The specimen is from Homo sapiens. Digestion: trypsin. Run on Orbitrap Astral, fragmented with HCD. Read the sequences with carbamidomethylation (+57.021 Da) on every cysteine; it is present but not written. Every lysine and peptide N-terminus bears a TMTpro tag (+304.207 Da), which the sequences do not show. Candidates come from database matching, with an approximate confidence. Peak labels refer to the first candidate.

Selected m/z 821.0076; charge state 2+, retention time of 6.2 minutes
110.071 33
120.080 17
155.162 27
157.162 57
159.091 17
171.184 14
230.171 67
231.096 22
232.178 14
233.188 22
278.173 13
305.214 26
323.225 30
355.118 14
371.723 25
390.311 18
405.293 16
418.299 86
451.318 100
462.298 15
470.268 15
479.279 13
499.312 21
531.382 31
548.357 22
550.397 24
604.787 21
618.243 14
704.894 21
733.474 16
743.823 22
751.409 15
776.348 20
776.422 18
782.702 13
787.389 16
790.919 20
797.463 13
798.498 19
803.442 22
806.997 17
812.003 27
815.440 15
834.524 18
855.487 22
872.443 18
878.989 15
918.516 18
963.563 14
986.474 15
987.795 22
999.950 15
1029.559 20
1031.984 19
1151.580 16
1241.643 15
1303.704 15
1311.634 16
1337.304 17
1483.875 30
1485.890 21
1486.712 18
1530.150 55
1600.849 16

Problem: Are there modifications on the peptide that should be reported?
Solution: None to report.

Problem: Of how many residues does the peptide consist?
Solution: 9 residues in total.

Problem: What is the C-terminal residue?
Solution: Residue: lysine (K).

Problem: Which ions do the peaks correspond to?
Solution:
| m/z | ion |
|---|---|
| 451.318 | y1 +K |
| 550.397 | y2 +V |
| 418.299 | b1 +L |
| 531.382 | b2 +I |
| 733.474 | b4 +TT |
| 834.524 | b5 +T |
| 963.563 | b6 +E |
| 812.003 | prec-18^2 |
| 305.214 | intact tag |

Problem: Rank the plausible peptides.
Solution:
* LITTTEQVK (prob. 99%)

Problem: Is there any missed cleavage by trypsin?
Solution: None were missed.

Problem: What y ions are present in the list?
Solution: y1 and y2.

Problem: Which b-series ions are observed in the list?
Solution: b1, b2, b4, b5 and b6.